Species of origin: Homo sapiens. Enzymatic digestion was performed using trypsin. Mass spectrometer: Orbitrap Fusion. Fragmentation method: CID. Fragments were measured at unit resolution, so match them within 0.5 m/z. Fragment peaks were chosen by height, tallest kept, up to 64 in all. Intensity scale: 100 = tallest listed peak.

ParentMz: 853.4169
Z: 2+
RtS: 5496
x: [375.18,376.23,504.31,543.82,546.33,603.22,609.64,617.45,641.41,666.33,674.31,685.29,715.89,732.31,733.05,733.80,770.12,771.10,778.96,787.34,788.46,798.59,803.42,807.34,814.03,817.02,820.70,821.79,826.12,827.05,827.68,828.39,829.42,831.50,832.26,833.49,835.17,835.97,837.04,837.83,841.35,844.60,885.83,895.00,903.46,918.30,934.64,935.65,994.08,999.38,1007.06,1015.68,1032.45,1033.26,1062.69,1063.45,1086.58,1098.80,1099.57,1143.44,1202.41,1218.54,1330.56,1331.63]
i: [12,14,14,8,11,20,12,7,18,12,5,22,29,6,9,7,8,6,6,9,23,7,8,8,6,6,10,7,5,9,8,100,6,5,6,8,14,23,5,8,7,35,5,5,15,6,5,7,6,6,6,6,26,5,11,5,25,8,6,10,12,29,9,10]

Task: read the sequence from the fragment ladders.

The uncharged mass of the precursor at m/z 853.4169 (2+) is 1704.819 Da.

Reading from the C-terminal end, the y series starts at water plus a proton (19.018):
y1 376.23: +357.21 = K(+229.16)
y2 504.31: +128.08 = Q
y3 641.41: +137.10 = H
y4 788.46: +147.05 = F
y5 903.46: +115.00 = D
y6 1032.45: +128.99 = E
y7 1218.54: +186.09 = W
y8 1331.63: +113.09 = L/I
Last y ion to MH+: 374.20 = an open gap

b series, N-terminal residue first, counted from a proton (1.007):
b(n) 375.18: +374.17 = an open gap
b(n) 674.31: +299.13 = possibly L/I + W
b(n) 803.42: +129.11 = E
b(n) 918.30: +114.88 = D
b(n) 1202.41: +284.11 = possibly F + H, or H + M(+15.99), or Q + R
b(n) 1330.56: +128.15 = Q
Spacing between the final b ion and MH+ minus water: 357.26 = K(+229.16)

Combined: {374.17}LWEDFHQK[TMT6plex]. These steps give only the mass of each gap. Mass does not tell L from I, so L stands for either.

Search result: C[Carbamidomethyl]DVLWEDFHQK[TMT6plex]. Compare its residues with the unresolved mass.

374.17: C[Carbamidomethyl]DV, 374.126 by calculation
Total: 1704.813 Da calculated, 1704.819 Da from the precursor.

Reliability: near certain, 99%
Marked peaks:
  376.23 y1
  504.31 y2
  641.41 y3
  788.46 y4
  903.46 y5
  1032.45 y6
  1218.54 y7
  1331.63 y8
  666.33 y8^2+
  715.89 y9^2+
  375.18 b3
  674.31 b5
  803.42 b6
  918.30 b7
  1202.41 b9
  1330.56 b10
  844.60 parent-H2O^2+
  1033.26 y6 iso1